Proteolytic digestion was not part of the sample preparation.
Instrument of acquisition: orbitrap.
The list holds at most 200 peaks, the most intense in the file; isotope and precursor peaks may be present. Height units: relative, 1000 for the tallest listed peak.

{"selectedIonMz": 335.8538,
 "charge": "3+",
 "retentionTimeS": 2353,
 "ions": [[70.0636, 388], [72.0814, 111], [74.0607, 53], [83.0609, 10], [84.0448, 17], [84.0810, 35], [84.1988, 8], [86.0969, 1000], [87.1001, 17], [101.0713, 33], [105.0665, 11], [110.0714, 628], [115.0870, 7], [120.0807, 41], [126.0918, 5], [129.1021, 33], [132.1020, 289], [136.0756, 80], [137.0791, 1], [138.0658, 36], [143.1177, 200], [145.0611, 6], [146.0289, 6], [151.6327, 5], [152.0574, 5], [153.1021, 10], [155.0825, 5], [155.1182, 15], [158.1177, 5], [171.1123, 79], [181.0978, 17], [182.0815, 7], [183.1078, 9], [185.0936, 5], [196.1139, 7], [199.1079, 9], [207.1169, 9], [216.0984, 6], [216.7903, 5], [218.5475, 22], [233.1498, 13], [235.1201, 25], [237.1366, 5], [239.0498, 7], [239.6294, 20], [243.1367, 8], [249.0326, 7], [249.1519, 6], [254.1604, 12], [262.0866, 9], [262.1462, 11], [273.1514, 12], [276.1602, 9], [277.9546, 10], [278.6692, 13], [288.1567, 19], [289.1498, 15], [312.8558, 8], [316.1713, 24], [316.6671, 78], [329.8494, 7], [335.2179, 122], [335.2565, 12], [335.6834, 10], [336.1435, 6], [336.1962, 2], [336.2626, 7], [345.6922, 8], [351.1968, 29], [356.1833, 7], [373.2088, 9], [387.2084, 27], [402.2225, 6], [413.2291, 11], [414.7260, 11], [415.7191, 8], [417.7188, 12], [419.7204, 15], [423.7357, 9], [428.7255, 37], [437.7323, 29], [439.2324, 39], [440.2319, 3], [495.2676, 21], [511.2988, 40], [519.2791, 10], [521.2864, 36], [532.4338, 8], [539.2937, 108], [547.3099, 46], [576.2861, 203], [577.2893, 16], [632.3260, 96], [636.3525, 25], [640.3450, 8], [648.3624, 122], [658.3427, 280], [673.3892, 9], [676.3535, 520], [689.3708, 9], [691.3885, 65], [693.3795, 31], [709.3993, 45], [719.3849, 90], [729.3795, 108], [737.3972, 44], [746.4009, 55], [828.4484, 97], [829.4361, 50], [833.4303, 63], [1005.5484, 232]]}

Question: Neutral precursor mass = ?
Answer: 1004.540 Da, i.e. (m/z − 1.00728) × 3.

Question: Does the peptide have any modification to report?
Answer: No modifications to list.

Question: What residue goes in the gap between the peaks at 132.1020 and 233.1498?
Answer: Delta = 101.0478; match: threonine (T) (residue mass 101.0477).

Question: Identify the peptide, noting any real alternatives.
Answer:
1) HPRSPTPTL, probability 99%

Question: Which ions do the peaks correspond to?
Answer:
70.0636	imm(P)
74.0607	imm(T)
86.0969	imm(L/I)
87.1001	imm(L/I) iso1
110.0714	imm(H)
132.1020	y1
171.1123	internal-PT-28
181.0978	internal-PT-18
185.0936	internal-SP
196.1139	b3(2+)
199.1079	internal-PT
233.1498	y2
235.1201	b2
239.6294	b4(2+)
254.1604	internal-PR
288.1567	b5(2+)
329.8494	parent-18(3+)
373.2088	b3-18
387.2084	b7(2+)
428.7255	b8-18(2+)
437.7323	b8(2+)
539.2937	internal-PRSPT
648.3624	a6
658.3427	b6-18
676.3535	b6
1005.5484	parent

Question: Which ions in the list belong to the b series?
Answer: b2, b3, b4, b5, b6, b7 and b8.

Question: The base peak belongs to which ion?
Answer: m/z 86.0969 is due to imm(L/I), that is, the immonium ion of leucine or isoleucine.

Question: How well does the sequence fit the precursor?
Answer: The expected m/z is 335.8541, making the error -0.8 ppm.

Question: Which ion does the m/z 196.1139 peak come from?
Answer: m/z 196.1139 is b3(2+): the first 3 residues (HPR), charge 2+.